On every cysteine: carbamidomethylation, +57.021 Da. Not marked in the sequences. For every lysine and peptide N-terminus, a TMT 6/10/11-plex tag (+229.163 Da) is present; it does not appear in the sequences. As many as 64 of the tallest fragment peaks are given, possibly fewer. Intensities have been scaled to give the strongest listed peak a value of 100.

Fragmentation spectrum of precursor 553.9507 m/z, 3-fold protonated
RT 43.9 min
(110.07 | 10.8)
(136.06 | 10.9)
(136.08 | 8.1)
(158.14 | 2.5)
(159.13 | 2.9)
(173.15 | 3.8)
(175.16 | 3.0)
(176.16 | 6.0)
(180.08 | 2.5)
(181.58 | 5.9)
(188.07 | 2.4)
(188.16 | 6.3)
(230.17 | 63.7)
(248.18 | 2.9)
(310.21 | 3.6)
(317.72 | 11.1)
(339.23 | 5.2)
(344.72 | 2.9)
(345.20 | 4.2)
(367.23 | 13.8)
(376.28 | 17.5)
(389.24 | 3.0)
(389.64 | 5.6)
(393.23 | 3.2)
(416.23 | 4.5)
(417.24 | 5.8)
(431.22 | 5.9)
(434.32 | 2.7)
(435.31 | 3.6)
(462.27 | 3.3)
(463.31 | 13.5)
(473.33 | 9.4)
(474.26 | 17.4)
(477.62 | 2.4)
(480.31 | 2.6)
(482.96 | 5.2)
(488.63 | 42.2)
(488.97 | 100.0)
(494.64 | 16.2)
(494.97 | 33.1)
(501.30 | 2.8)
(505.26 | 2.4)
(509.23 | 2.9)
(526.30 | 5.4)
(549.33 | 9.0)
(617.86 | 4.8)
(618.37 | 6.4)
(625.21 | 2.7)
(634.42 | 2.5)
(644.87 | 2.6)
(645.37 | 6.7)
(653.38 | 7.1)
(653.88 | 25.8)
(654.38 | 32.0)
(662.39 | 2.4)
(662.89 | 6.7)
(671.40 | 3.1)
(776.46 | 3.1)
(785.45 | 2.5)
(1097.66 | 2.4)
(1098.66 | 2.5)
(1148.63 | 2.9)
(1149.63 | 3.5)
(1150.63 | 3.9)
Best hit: HIS(ph)LNS(ph)RSK
Assignment confidence: 0.90
Not ruled out: none found
Modified residues: phosphorylation on S3 and phosphorylation on S6; Molecular formula: C59[13C]8H118N18[15N]2O24P2; Monoisotopic mass: 1658.8312 Da; Mass error: -0.6 ppm; Share of listed intensity explained: 24%; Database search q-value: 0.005; Species: Plasmodium falciparum
Assignments:
(110.07 | 10.8) Imm-H
(136.06 | 10.9) ?
(136.08 | 8.1) ?
(158.14 | 2.5) ?
(159.13 | 2.9) ?
(173.15 | 3.8) ?
(175.16 | 3.0) ?
(176.16 | 6.0) ?
(180.08 | 2.5) ?
(181.58 | 5.9) ?
(188.07 | 2.4) ?
(188.16 | 6.3) ?
(230.17 | 63.7) cleaved tag
(248.18 | 2.9) ?
(310.21 | 3.6) y(3) 2+
(317.72 | 11.1) ?
(339.23 | 5.2) a(1)
(344.72 | 2.9) y(4)-H3PO4 2+
(345.20 | 4.2) ?
(367.23 | 13.8) b(1)
(376.28 | 17.5) y(1)
(389.24 | 3.0) ?
(389.64 | 5.6) ?
(393.23 | 3.2) ?
(416.23 | 4.5) ?
(417.24 | 5.8) ?
(431.22 | 5.9) ?
(434.32 | 2.7) ?
(435.31 | 3.6) ?
(462.27 | 3.3) ?
(463.31 | 13.5) y(2)
(473.33 | 9.4) ?
(474.26 | 17.4) ?
(477.62 | 2.4) ?
(480.31 | 2.6) b(2)
(482.96 | 5.2) ?
(488.63 | 42.2) ?
(488.97 | 100.0) ?
(494.64 | 16.2) ?
(494.97 | 33.1) ?
(501.30 | 2.8) ?
(505.26 | 2.4) ?
(509.23 | 2.9) ?
(526.30 | 5.4) ?
(549.33 | 9.0) b(3)-H3PO4
(617.86 | 4.8) ?
(618.37 | 6.4) ?
(625.21 | 2.7) ?
(634.42 | 2.5) ?
(644.87 | 2.6) ?
(645.37 | 6.7) ?
(653.38 | 7.1) ?
(653.88 | 25.8) ?
(654.38 | 32.0) ?
(662.39 | 2.4) ?
(662.89 | 6.7) ?
(671.40 | 3.1) ?
(776.46 | 3.1) b(5)-H3PO4
(785.45 | 2.5) ?
(1097.66 | 2.4) ?
(1098.66 | 2.5) ?
(1148.63 | 2.9) ?
(1149.63 | 3.5) ?
(1150.63 | 3.9) ?

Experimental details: Sample from Plasmodium falciparum 3D7. Saponin-lysed schizont pellets, urea lysis, LysC/trypsin digestion, TMT10plex labelling and pooling, SMOAC (TiO2 then Fe-NTA) phosphopeptide enrichment, basic reversed-phase fractionation; Orbitrap Eclipse with HCD MS2 or SPS-MS3 acquisition. Sample conditions: strain: 3D7 DiCre PP7-HA:loxP; material: schizonts (saponin-lysed parasite pellet); medium: RPMI 1640 with Albumax II in human erythrocytes; extract: SMOAC phosphopeptide enrichment, basic reversed-phase fractionation; tmt channels: vehicle (DMSO) vs rapamycin-induced PP7 disruption, 5 each; fraction: fraction 4. Proteins were digested with trypsin. MS2 spectra: HCD, acquired on Orbitrap Eclipse.